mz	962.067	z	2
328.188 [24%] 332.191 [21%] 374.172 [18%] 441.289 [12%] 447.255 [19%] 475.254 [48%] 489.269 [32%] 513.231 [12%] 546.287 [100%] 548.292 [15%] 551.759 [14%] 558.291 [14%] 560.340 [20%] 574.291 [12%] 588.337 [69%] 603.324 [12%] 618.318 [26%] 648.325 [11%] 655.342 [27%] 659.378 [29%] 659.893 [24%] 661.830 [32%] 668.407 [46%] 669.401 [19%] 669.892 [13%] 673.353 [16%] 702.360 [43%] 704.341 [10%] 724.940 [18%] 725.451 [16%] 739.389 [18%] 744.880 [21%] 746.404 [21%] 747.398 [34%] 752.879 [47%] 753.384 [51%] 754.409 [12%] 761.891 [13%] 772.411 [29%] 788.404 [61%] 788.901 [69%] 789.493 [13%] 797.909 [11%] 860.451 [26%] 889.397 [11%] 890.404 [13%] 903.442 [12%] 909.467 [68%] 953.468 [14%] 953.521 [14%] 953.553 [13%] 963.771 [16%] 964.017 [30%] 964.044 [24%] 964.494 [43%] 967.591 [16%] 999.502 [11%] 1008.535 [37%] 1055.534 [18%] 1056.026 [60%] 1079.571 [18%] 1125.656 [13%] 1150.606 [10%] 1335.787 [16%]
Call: VDLFLPLGTPINVVLGQK - fairly high
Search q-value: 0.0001
Neutral mass: 1922.119 Da
Residues whose order the peaks leave open: V1-L3, P6-L7, G8-T9, P10-L15, G16-K18
Fragment ions: 332.191 y3, 967.591 y9, 1125.656 y11, 1335.787 y13, 668.407 y13(2+), 724.940 y14(2+), 328.188 b3, 475.254 b4, 588.337 b5, 659.893 y13-NH3(2+), 447.255 a4, 560.340 a5, 953.553 precursor-NH3(2+)

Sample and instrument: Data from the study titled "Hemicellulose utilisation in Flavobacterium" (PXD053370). Species sampled: Flavobacterium sp. F52. Whole-cell proteomics of Flavobacterium strains grown on xyloglucan versus glucose as sole carbon source to identify the machinery for xyloglucan utilisation. Triplicate cultures were compared by label-free quantification, revealing an induced polysaccharide utilisation locus (XyGUL). Sample details: strain: DSM2064 (UW101); material: whole cells; medium: minimal A medium with glucose. Digestion: trypsin. Data were collected on Orbitrap Fusion.